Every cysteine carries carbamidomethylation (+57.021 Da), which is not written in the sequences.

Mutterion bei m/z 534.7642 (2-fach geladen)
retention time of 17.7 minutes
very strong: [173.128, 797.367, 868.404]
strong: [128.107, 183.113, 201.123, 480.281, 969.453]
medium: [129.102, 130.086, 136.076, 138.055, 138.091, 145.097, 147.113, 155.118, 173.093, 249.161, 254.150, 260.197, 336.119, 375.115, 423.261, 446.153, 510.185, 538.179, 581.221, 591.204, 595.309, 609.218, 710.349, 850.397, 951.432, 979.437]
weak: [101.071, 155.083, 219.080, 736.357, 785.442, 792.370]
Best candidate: VTASDDGYIK
Certainty: confident, 99%
Elemental formula: C46H73N11O18
Calculated monoisotopic mass: 1067.5135 Da
Error: +0.3 ppm
Backbone bonds with an ion: 8 of 9
Observed mass: 1067.514 Da
Residues whose order the peaks leave open: S4-D5
Peaks accounted for:
129.102 → y1-H2O
130.086 → y1-NH3
136.076 → imm(Y)
145.097 → internal TA-CO
147.113 → y1
155.083 → internal TA-H2O
173.093 → internal TA
173.128 → a2
183.113 → b2-H2O
201.123 → b2
254.150 → b3-H2O
260.197 → y2
336.119 → internal DGY
375.115 → internal SDDG
423.261 → y3
480.281 → y4
595.309 → y5
797.367 → y7
850.397 → y8-H2O
868.404 → y8
969.453 → y9

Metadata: The analysed material came from Homo sapiens. The sample: method: Q Exactive, LC-MS/MS. How were the ions fragmented? By HCD.